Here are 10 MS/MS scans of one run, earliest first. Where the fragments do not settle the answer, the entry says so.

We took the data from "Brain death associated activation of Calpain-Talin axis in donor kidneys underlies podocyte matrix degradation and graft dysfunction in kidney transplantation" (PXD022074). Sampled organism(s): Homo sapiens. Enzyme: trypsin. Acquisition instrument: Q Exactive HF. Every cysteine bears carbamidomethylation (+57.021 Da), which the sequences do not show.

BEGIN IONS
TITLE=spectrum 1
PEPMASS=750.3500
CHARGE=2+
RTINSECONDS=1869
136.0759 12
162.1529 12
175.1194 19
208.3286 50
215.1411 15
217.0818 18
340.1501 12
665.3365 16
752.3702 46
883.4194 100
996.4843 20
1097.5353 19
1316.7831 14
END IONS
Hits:
1. SEGETIMSSSMGKR - highly likely
Matched intensity: 68%
Residues whose order the peaks leave open: S1-E2, G3-E4, S9-K13
Assignments: 175.12 y1 | 217.08 b2 | 665.34 y6 | 752.37 y7 | 883.42 y8 | 996.48 y9 | 1097.54 y10

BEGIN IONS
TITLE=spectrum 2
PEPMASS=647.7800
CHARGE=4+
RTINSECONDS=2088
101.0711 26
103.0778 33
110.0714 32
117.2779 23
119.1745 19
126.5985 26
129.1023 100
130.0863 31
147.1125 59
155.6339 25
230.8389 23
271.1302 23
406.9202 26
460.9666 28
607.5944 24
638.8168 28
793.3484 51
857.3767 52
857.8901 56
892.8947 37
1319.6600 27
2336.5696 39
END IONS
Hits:
1. KEEECQAGAAEMREQFYHSCK - about even
Assignments: 101.07 immonium Q | 110.07 immonium H | 129.10 y1-18 | 130.09 y1-17 | 147.11 y1 | 793.35 y12(2+) | 857.38 y14(2+) | 892.89 y15(2+)

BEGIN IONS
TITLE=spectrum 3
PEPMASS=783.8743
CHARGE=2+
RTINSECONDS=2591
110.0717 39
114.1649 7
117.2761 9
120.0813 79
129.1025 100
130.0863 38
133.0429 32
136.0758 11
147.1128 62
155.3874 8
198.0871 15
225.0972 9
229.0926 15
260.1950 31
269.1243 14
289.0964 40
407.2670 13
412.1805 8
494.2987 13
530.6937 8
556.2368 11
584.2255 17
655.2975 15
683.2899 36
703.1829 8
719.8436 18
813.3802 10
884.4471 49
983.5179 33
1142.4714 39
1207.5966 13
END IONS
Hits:
1. GACASHVSTMASFLK - almost certain
Matched intensity: 85%
Residues whose order the peaks leave open: G1-A2, S5-H6, S8-A11
Assignments: 110.07 immonium H | 120.08 immonium F | 129.10 y1-18 | 130.09 y1-17 | 133.04 immonium C(cam) | 147.11 y1 | 225.10 int SH | 260.20 y2 | 289.10 b3 | 407.27 y3 | 494.30 y4 | 584.23 b6 | 655.30 a7 | 683.29 b7 | 719.84 y13(2+) | 884.45 y8 | 983.52 y9 | 1142.47 b12-18 | 1207.60 y11

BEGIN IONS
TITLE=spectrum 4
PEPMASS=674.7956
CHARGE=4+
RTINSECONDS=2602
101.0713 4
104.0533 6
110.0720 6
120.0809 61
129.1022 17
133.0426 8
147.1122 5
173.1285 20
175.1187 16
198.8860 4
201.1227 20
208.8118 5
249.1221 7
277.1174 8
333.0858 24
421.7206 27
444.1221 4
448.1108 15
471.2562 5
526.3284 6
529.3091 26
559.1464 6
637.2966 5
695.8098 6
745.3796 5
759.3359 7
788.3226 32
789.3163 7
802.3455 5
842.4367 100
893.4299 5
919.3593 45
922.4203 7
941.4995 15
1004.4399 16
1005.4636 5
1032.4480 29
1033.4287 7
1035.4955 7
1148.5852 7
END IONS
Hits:
1. DSAQRDDMIFEDCGDVPSEPKER - highly likely
Matched intensity: 76%
Residues whose order the peaks leave open: D1-D7, E11-D12, C13-D15, S18-E19, P20-E22
Assignments: 101.07 immonium Q | 104.05 immonium M | 120.08 immonium F | 133.04 immonium C(cam) | 175.12 y1 | 249.12 int FE-28 | 277.12 int FE | 333.09 int DCG | 421.72 y7(2+) | 448.11 int DCGD | 471.26 y8(2+) | 529.31 y4 | 637.30 y11(2+) | 745.38 y6 | 759.34 y13(2+) | 788.32 b7 | 842.44 y7 | 919.36 b8 | 941.50 y8 | 1004.44 a9 | 1032.45 b9

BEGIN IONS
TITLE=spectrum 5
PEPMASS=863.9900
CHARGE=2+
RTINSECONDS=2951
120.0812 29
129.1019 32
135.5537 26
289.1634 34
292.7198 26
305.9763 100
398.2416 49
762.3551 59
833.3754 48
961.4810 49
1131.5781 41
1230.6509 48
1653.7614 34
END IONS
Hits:
1. VGLQVVAVKAPGFGDNR - highly likely
Matched intensity: 68%
Residues whose order the peaks leave open: V1-Q4, A7-V8, P11-D15, N16-R17
Assignments: 120.08 immonium F | 129.10 a2 | 289.16 y2 | 398.24 b4 | 762.36 y7 | 833.38 y8 | 961.48 y9 | 1131.58 y11 | 1230.65 y12

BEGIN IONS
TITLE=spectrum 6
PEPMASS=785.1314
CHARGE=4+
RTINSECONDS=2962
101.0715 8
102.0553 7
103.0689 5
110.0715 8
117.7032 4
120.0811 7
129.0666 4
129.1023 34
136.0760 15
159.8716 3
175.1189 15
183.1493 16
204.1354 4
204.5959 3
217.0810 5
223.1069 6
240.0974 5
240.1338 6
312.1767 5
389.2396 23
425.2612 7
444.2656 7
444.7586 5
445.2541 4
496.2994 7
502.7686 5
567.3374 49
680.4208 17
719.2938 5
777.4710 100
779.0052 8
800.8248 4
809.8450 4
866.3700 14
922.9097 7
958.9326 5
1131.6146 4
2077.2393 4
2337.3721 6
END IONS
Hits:
1. GSEKSDDNSYDEKYLIATSEQPIAALHR - highly likely
Matched intensity: 67%
Residues whose order the peaks leave open: G1-L15, A17-Q21
Assignments: 101.07 immonium Q | 102.06 immonium E | 110.07 immonium H | 136.08 immonium Y | 175.12 y1 | 217.08 int SE | 312.18 y2 | 389.24 y7(2+) | 425.26 y3 | 444.76 y8-17(2+) | 496.30 y4 | 567.34 y5 | 680.42 y6 | 777.47 y7 | 800.82 b14-18(2+) | 866.37 b15(2+) | 922.91 b16(2+)

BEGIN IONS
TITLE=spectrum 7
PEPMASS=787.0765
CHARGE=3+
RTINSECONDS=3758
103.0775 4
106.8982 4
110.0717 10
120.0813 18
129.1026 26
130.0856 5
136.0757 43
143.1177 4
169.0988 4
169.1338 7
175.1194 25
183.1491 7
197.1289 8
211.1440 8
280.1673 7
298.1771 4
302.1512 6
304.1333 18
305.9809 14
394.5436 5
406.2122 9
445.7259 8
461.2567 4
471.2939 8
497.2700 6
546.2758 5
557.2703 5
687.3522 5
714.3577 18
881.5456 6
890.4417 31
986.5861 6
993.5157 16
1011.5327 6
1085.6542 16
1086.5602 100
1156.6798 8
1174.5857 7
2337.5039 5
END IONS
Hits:
1. SCGKLPAPLSYVPVPMTGLTDR - highly likely
Matched intensity: 64%
Residues whose order the peaks leave open: S1-L5, P6-A7, L9-S10, P13-V14, P15-D21
Assignments: 136.08 immonium Y | 169.10 int PA | 169.13 int VP-28 | 175.12 y1 | 183.15 int LP-28 | 197.13 int VP | 211.14 int LP | 280.17 int PLS-18 | 298.18 int PLS | 406.21 b8(2+) | 445.73 y8(2+) | 497.27 b10-18(2+) | 546.28 b5 | 714.36 b7 | 890.44 y8 | 993.52 b10-18 | 1011.53 b10 | 1086.56 y10 | 1174.59 b11

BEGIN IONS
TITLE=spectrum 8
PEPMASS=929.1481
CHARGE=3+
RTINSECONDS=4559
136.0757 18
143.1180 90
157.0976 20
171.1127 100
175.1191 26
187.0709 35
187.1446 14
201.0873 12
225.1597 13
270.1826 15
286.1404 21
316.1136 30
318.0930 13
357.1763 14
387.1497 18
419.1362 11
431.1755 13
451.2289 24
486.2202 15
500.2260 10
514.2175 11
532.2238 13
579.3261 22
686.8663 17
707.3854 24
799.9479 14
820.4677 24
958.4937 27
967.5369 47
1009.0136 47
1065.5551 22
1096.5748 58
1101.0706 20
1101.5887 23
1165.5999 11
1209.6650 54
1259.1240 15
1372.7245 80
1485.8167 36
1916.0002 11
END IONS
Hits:
1. AVVGEEALTSDDLLYLEFLQKFER - almost certain
Matched intensity: 87%
Residues whose order the peaks leave open: A1-V2, G4-E5, S10-D12, F22-E23
Assignments: 136.08 immonium Y | 143.12 a2 | 157.10 int VG | 171.11 b2 | 175.12 y1 | 187.07 int GE | 201.09 int EA | 270.18 b3 | 286.14 int VGE | 316.11 int GEE | 318.09 int SDD | 387.15 int GEEA | 431.18 int SDDL | 451.23 y3 | 579.33 y4 | 686.87 y10(2+) | 707.39 y5 | 799.95 y12(2+) | 820.47 y6 | 958.49 y15(2+) | 967.54 y7 | 1009.01 y16(2+) | 1065.56 y17(2+) | 1096.57 y8 | 1101.07 y18(2+) | 1165.60 y19(2+) | 1209.67 y9 | 1372.72 y10 | 1485.82 y11 | 1916.00 y15

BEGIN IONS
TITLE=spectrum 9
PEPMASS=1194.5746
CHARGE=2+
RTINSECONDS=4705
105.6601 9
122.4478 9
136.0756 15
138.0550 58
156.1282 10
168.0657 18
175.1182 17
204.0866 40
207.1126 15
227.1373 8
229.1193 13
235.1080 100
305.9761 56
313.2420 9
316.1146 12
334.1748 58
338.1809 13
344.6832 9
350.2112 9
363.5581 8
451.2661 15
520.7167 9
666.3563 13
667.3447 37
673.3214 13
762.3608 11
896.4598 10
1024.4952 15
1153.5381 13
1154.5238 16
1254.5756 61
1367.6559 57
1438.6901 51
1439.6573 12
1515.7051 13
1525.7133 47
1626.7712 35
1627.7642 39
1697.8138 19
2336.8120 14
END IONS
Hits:
1. YAVLDEATSALTEEVESELYR - almost certain
Matched intensity: 66%
Residues whose order the peaks leave open: Y1-A2, L4-E6, E14-E16, S17-E18
Assignments: 136.08 immonium Y | 175.12 y1 | 207.11 a2 | 229.12 int LD | 235.11 b2 | 316.11 int DEA | 334.17 b3 | 338.18 y2 | 451.27 y3 | 667.34 y5 | 673.32 b6-18 | 762.36 b7 | 1024.50 y8 | 1153.54 y9 | 1254.58 y10 | 1367.66 y11 | 1438.69 y12 | 1525.71 y13 | 1626.77 y14 | 1627.76 y14 iso1 | 1697.81 y15

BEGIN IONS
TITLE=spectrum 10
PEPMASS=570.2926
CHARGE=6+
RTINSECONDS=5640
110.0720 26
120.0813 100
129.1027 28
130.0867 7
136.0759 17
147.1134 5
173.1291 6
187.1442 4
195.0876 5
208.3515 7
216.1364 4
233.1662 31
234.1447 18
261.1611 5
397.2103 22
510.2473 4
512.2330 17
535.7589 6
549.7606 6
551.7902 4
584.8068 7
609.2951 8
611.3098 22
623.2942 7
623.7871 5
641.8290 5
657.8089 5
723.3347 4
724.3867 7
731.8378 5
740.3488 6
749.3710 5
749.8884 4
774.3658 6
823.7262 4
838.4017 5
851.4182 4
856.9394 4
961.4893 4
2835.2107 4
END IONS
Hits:
1. LFDANKDRFNHFSLTLNTNHGHILVDYSK - highly likely
Matched intensity: 74%
Residues whose order the peaks leave open: L1-F2, D3-L16, N17-T18, H20-I23
Assignments: 110.07 immonium H | 120.08 immonium F | 129.10 y1-18 | 130.09 y1-17 | 136.08 immonium Y | 147.11 y1 | 195.09 int HG | 216.14 y2-18 | 233.17 a2 | 234.14 y2 | 261.16 b2 | 397.21 y3 | 512.23 y4 | 584.81 y10(2+) | 611.31 y5 | 641.83 y11(2+) | 724.39 y6 | 749.37 y13(2+)